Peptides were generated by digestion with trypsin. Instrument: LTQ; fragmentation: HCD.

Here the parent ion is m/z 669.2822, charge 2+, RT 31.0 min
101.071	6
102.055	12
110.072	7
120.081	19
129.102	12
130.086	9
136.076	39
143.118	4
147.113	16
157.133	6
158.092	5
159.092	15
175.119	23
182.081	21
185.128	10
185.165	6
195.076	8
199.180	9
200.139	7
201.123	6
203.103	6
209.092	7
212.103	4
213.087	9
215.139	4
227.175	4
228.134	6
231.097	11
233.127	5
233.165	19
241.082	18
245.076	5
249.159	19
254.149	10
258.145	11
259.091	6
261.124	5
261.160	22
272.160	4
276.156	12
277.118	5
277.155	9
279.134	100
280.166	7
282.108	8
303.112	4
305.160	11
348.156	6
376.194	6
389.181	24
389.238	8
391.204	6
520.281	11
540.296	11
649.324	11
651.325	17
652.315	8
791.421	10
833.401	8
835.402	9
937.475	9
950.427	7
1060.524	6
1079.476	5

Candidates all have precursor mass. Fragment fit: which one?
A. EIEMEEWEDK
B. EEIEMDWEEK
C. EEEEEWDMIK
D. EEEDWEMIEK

Option D. b and y ion matches: 1 for A, 4 for B, 4 for C and 9 for D.

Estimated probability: 99%
Peaks accounted for: 147.113 y1 | 276.156 y2 | 389.238 y3 | 520.281 y4 | 649.324 y5 | 835.402 y6 | 950.427 y7 | 1079.476 y8 | 259.091 b2 | 129.102 y1-18 | 130.086 y1-17 | 258.145 y2-18 | 241.082 b2-18 | 102.055 a1 | 231.097 a2 | 159.092 imm. W